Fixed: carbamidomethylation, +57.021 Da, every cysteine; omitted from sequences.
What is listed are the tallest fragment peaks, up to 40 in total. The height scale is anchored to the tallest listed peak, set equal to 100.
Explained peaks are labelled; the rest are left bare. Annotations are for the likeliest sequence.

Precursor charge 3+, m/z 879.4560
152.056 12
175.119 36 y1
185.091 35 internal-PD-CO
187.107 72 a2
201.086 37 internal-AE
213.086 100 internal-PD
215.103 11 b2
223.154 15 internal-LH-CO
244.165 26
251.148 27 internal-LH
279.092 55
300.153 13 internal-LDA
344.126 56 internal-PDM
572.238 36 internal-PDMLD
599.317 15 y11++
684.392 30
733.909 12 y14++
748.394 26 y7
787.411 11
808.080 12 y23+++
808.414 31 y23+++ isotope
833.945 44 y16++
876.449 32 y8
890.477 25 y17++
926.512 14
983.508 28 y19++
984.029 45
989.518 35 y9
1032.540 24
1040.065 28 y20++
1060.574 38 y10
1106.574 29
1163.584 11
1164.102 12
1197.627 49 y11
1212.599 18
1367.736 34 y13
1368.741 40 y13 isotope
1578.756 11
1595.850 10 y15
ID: DVPDMLDALAEVGLHAIQTSGNTIR (strong, 90%)
Precursor mass error: +7.1 ppm
Explained intensity: 75%
Backbone bonds with an ion: 14 of 24
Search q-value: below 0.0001
From protein: Sulfite reductase, putative (SPO2634, Q5LQ62)
Position in protein: 100-124
Species: Ruegeria pomeroyi
Order not fixed by the main ion series: D1-V2, P3-M5, D7-A8, G13-L14, T19-I24

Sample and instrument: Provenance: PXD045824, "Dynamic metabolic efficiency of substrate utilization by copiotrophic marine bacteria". Species in the dataset: Alteromonas macleodii and Ruegeria pomeroyi DSS-3. Conditions of this sample: strain: DSS-3; material: cells; medium: glucose + acetate. The proteins had been digested by trypsin. The instrument in this experiment was Orbitrap Fusion.